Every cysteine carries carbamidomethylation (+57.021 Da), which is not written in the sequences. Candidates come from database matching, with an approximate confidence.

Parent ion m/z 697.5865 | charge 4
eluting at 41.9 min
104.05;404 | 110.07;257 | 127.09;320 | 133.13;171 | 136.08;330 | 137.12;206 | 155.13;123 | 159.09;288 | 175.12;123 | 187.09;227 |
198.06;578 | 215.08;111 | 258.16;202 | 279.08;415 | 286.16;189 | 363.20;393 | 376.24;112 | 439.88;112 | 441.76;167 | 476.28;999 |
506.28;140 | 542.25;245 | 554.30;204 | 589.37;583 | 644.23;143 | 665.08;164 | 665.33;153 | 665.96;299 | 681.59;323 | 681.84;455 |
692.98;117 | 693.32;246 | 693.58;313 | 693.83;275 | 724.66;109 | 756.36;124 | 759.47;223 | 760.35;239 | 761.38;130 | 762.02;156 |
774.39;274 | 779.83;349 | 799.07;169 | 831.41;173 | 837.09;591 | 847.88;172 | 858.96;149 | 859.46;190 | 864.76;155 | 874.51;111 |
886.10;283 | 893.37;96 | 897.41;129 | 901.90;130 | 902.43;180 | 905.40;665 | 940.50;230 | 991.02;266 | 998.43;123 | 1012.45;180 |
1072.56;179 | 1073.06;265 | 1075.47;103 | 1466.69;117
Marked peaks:
- y1, 175.12
- y3, 363.20
- y4, 476.28
- y5, 589.37
- y7, 759.47
- y8, 874.51
- y15^2, 858.96
- y16^2, 940.50
- y17^2, 991.02
- y18^2, 1072.56
- y21^3, 799.07
- y22^3, 837.09
- y23^3, 886.10
- b2, 279.08
- b6, 644.23
- b15^2, 893.37
- b2-CH4SO, 215.08
- parent-CH4SO^4, 681.59
- parent-NH3^4, 693.32
- immonium M, 104.05
- immonium H, 110.07
- immonium Y, 136.08
- parent-CH4SO^4+i, 681.84
- parent-NH3^4+i, 693.58
- parent-NH3^4+2i, 693.83
- y15^2+i, 859.46
- y18^2+i, 1073.06
Matches:
- MM(+15.99)NGGHYTYSENRVEKDGLILTSR	50%
- M(+15.99)MNGGHYTYSENRVEKDGLILTSR	50%
From protein: Parkinson disease protein 7 (PARK7, Q99497)
Residues: 133-156
Protein's organism: Homo sapiens

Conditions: Taxon: Homo sapiens. The sample: extract: whole proteome; method: triplex SILAC (light/medium/heavy), basic reversed-phase fractionation, Q Exactive; silac mix: light DMSO, medium lenalidomide 1 uM, heavy lenalidomide 10 uM; fraction: 07. Digested with trypsin. Precursor fragmentation: HCD.